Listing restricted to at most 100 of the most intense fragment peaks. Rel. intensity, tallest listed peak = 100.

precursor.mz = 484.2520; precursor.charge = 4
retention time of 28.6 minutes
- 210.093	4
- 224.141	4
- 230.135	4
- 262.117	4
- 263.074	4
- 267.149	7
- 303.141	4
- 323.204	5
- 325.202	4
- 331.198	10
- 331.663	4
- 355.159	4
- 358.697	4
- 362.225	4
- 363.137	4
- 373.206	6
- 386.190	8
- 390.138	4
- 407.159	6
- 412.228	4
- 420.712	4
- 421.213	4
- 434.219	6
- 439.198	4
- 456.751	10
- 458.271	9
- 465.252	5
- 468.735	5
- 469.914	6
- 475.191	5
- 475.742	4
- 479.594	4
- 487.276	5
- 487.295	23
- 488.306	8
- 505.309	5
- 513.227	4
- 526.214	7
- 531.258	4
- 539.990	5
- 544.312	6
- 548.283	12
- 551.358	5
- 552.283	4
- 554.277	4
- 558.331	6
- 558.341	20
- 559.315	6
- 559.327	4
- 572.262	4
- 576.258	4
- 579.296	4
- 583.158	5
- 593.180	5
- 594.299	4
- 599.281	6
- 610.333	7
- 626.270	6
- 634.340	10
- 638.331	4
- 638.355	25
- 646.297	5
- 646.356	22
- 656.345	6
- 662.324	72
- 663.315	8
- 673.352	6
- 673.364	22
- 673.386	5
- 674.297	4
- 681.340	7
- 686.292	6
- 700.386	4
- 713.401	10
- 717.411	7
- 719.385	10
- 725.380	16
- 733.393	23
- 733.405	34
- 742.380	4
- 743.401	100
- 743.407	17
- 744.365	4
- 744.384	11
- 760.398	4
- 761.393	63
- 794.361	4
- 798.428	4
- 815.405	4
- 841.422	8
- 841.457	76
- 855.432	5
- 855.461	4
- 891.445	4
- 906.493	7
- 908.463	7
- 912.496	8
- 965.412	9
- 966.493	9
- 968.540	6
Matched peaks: 487.295 -> y4, 558.341 -> y5 +A, 673.364 -> y6 +D, 841.457 -> y8 +PA, 912.496 -> y9 +A, 456.751 -> y9²⁺, 548.283 -> b4, 662.324 -> b5 +N, 331.663 -> b5²⁺, 761.393 -> b6 +V, 908.463 -> b7 +F, 656.345 -> y6-NH3, 412.228 -> y8-H2O²⁺, 531.258 -> b4-NH3, 744.365 -> b6-NH3, 891.445 -> b7-NH3, 355.159 -> int APAD, 407.159 -> int YEN
Candidate: VRYENVFNAPADAPSKR
Estimated confidence: 99%
Theoretical neutral mass: 1932.9806 Da | Mass error: -0.9 ppm | Share of listed intensity explained: 35% | Backbone bonds with an ion: 9 of 16 | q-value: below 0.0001 | Source protein: DUF4377 domain-containing protein (D1632_17330, A0A3M7L5R5) | Species: Chryseobacterium nematophagum | Precursor neutral mass: 1932.979 Da

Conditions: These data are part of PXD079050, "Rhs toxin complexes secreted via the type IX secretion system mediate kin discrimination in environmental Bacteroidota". Sampled organism(s): Chryseobacterium nematophagum. The protein sample was treated with trypsin for digestion. Mass spectrometer: timsTOF HT.